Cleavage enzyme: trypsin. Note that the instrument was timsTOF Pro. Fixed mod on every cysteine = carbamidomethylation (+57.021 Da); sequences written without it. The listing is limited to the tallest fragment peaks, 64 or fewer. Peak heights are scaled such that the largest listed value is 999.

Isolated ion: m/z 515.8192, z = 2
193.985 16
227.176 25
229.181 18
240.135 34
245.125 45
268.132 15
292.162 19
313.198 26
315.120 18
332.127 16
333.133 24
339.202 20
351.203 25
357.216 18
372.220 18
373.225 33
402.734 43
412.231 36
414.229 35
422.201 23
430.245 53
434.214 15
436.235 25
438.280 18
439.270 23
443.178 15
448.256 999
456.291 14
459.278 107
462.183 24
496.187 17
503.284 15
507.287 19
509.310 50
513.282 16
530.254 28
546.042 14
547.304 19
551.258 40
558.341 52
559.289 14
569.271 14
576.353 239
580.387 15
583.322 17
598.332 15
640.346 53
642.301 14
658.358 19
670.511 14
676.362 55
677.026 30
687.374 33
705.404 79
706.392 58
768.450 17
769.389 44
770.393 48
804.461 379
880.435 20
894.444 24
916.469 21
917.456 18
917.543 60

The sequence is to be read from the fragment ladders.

The 2+ precursor at m/z 515.8192 corresponds to a neutral mass of 1029.624 Da.

y series (read from the C-terminus; start 19.018, water plus a proton):
y? 351.203: +332.185 = an unread stretch
y? 448.256: +97.053 = P
y? 576.353: +128.097 = K
y? 705.404: +129.051 = E
y? 804.461: +99.057 = V
y? 917.543: +113.082 = L/I
The last y ion falls 113.09 short of MH+, which corresponds to L/I

Together the steps give LLVEKP<gap 332.185>, with each open stretch written as its mass. Mass does not tell L from I, so L stands for either.

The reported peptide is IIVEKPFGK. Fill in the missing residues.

FGK accounts for the 332.185 gap (calc. 332.185).
The whole peptide comes to 1029.622 Da, against 1029.624 measured.

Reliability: near certain, 99%
Marked peaks:
351.203,y3
448.256,y4
576.353,y5
705.404,y6
804.461,y7
402.734,y7²⁺
917.543,y8
459.278,y8²⁺
227.176,b2
430.245,y4-H2O
687.374,y6-H2O
339.202,internal VEK-H2O
357.216,internal VEK
373.225,internal KPF